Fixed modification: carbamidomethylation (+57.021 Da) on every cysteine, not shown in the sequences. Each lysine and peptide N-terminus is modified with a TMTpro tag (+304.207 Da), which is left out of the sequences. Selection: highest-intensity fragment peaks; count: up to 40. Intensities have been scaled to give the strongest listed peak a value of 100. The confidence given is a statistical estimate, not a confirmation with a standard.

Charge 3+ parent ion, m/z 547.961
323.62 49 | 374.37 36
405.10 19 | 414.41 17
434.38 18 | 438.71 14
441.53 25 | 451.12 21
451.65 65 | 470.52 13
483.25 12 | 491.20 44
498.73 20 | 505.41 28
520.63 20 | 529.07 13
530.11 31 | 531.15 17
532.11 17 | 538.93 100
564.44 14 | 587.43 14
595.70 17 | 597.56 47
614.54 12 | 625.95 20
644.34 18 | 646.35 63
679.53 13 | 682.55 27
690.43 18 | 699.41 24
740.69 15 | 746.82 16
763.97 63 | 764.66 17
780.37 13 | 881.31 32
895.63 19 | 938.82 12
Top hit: EIVTN[Deamidated]FLAGFEP
Match probability: 0.85
Other candidates: other - 0.15
PTMs: deamidation on N5
Calculated mass: 1640.8622 Da
Share of listed intensity explained: 31%
Precursor neutral mass: 1640.861 Da
Residues whose order the peaks leave open: I2-V3, L7-A8
Peak identities:
323.62 49 = ? | 374.37 36 = b4²⁺ or y3-H2O
405.10 19 = ? | 414.41 17 = ?
434.38 18 = b1 | 438.71 14 = ?
441.53 25 = ? | 451.12 21 = ?
451.65 65 = ? | 470.52 13 = ?
483.25 12 = ? | 491.20 44 = ?
498.73 20 = ? | 505.41 28 = b6²⁺
520.63 20 = ? | 529.07 13 = ?
530.11 31 = ? | 531.15 17 = ?
532.11 17 = ? | 538.93 100 = ?
564.44 14 = ? | 587.43 14 = ?
595.70 17 = ? | 597.56 47 = b8²⁺
614.54 12 = ? | 625.95 20 = b9²⁺
644.34 18 = ? | 646.35 63 = b3
679.53 13 = ? | 682.55 27 = ?
690.43 18 = ? | 699.41 24 = b10²⁺
740.69 15 = ? | 746.82 16 = ?
763.97 63 = b11²⁺ | 764.66 17 = ?
780.37 13 = y7 | 881.31 32 = ?
895.63 19 = y8 | 938.82 12 = ?

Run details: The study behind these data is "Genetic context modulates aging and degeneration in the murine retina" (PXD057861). The biological material was derived from Mus musculus. Sample conditions: material: retina; mixed conditions: nine mouse strains at 4, 12 and 18 months, both sexes, plus pooled carrier channel. The peptides come from proteins digested with trypsin. MS instrument: Orbitrap Eclipse | fragmentation: CID. Fragment m/z values are accurate only to about 0.5.